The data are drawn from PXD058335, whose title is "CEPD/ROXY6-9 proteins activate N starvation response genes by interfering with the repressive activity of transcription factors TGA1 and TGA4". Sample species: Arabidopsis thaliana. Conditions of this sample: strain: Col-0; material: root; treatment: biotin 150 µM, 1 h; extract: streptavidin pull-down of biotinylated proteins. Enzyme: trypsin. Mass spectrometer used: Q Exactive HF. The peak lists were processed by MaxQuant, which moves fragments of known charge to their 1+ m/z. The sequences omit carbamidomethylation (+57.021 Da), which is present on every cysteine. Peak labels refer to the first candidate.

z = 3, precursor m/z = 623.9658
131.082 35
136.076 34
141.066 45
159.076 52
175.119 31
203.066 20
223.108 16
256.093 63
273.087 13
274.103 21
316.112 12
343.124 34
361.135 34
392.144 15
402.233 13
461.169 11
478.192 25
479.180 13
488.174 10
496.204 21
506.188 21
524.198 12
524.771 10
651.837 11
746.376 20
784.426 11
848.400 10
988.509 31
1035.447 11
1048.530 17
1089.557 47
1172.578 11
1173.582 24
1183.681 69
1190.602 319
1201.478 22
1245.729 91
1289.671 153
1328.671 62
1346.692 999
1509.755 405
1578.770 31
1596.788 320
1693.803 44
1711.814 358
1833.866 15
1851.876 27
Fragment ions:
175.119: y1 +R
988.509: y9
1089.557: y10 +T
1190.602: y11 +T
1289.671: y12 +V
1346.692: y13 +G
1509.755: y14 +Y
1596.788: y15 +S
1711.814: y16 +D
159.076: b2 +GT
274.103: b3 +D
361.135: b4 +S
524.198: b5 +Y
1173.582: y11-NH3
1328.671: y13-H2O
746.376: y14-H2O++
1578.770: y15-H2O
1693.803: y16-H2O
141.066: b2-H2O
256.093: b3-H2O
343.124: b4-H2O
506.188: b5-H2O
131.082: a2
496.204: a5
203.066: internal DS
136.076: immonium Y
Possible sequences:
* GTDSYGVTTGFGATSHRR, secure
Mods: none; Error: -0.5 ppm; Matched intensity: 88%; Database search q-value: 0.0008; Observed mass: 1868.876 Da; Order taken from the database: G1-T2, G10-R17